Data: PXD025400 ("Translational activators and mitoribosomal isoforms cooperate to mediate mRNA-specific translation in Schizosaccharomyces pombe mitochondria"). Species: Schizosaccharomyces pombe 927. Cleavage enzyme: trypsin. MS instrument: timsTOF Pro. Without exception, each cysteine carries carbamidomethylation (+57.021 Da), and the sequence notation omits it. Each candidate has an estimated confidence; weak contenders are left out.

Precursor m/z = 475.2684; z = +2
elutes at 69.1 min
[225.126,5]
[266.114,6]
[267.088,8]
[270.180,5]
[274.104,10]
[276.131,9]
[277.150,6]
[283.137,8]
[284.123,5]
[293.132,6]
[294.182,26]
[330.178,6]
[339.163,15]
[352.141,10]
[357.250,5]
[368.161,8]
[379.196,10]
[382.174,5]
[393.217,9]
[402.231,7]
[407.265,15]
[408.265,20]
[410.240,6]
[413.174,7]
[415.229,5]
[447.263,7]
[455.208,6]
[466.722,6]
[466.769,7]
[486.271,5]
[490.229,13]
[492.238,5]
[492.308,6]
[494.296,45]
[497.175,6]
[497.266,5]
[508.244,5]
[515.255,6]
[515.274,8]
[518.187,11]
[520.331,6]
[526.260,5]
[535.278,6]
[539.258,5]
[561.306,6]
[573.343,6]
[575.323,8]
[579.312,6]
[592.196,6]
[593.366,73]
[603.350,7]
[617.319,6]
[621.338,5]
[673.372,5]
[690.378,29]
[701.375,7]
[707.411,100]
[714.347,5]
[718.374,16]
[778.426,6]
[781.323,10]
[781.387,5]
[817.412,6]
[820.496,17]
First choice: ELNVSLFK (secure, 99%)
PTMs: none
Theoretical neutral mass: 948.5280 Da
Mass error: -6.1 ppm
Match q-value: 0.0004
Protein's organism: Schizosaccharomyces pombe
Stretches of unproven order: F7-K8
Assignments: 294.182 (y2), 407.265 (y3), 494.296 (y4), 593.366 (y5), 707.411 (y6), 820.496 (y7), 690.378 (y6-NH3), 402.231 (y7-NH3++), 225.126 (b2-H2O), 339.163 (b3-H2O), 526.260 (b5-NH3), 447.263 (internal VSLF)